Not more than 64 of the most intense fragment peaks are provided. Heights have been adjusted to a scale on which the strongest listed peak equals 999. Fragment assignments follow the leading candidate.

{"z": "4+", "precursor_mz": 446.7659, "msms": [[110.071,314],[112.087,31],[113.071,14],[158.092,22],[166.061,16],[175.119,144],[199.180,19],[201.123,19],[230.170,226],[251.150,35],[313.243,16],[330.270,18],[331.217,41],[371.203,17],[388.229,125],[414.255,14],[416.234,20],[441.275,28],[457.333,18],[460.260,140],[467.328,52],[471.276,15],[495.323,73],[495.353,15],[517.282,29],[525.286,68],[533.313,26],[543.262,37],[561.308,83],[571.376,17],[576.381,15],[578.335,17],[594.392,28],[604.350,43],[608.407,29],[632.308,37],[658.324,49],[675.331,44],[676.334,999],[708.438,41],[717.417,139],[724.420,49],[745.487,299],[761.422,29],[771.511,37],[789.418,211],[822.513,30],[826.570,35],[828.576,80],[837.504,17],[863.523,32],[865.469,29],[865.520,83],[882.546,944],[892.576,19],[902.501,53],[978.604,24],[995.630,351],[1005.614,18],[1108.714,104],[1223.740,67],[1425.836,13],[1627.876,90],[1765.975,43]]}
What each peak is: y1 = 175.119 | y3 = 388.229 | y4 = 745.487 | y5 = 882.546 | y6 = 995.630 | y7 = 1108.714 | y8 = 1223.740 | y10 = 1425.836 | b2 = 460.260 | b3 = 561.308 | b4 = 676.334 | b5 = 789.418 | b6 = 902.501 | y1-NH3 = 158.092 | y3-NH3 = 371.203 | y5-NH3 = 865.520 | y6-NH3 = 978.604 | b4-H2O = 658.324 | a1 = 331.217 | a3 = 533.313 | a5 = 761.422 | int LH = 251.150 | int K[TMT6plex]V = 457.333 | int HK[TMT6plex]-CO = 467.328 | int HK[TMT6plex] = 495.323 | int K[TMT6plex]VN = 571.376 | int HK[TMT6plex]V = 594.392 | int LHK[TMT6plex] = 608.407 | int HK[TMT6plex]VN = 708.438 | immonium H = 110.071 | immonium R-NH3 = 112.087 | cleaved tag = 230.170
Interpretation: [TMT6plex]-ETTDLLHK[TMT6plex]VNR
Confidence in the match: 99%
Modifications: a TMT 6/10/11-plex tag on the N-terminus and a TMT 6/10/11-plex tag on K8
Theoretical neutral mass: 1783.0358 Da
Mass error: -0.7 ppm
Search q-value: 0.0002
Protein: UPF0478 protein SAV1739 (SAV1739, Q99TC5)
Location: 54-64
Protein's organism: Staphylococcus aureus
Measured neutral mass: 1783.034 Da
Order not fixed by the main ion series: V9-N10

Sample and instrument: Taxonomy: Staphylococcus aureus. The sample: tmt mix: ticagrelor doses and temperatures (2D thermal proteome profiling). Digestion: trypsin. Analysis was carried out on Q Exactive.